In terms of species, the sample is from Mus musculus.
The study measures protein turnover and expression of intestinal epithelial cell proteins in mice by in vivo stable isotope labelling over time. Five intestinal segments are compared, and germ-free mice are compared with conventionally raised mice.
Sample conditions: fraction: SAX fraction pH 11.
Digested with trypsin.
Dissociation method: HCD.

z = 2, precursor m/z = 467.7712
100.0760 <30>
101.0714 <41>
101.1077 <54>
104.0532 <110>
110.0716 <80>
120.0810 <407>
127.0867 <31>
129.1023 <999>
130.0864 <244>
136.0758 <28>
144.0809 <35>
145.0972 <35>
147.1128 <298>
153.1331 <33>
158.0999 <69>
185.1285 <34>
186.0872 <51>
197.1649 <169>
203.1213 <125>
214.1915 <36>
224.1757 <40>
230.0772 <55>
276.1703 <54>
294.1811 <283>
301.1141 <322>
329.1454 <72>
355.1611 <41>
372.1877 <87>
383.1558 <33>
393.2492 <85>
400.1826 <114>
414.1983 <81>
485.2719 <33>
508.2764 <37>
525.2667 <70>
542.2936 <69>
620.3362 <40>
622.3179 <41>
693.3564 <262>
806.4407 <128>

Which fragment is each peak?
y1 +K (147.1128), y2 +F (294.1811), y3 +V (393.2492), y4 +D (508.2764), y5 +N (622.3179), y6 +A (693.3564), y7 +I (806.4407), b5 (542.2936), y1-H2O (129.1023), y1-NH3 (130.0864), y2-H2O (276.1703), b2-H2O (224.1757), b5-NH3 (525.2667), a1 (101.1077), a2 (214.1915), int. IA (185.1285), int. AN (186.0872), int. ND (230.0772), int. AND (301.1141), int. NDV (329.1454), int. ANDV (400.1826), int. IAND (414.1983), F immonium (120.0810)

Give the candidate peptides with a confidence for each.
KIANDVFK
Match probability: 0.99

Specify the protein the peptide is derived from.
Long-chain fatty acid transport protein 4 (Slc27a4, Q91VE0), residues 472 to 479.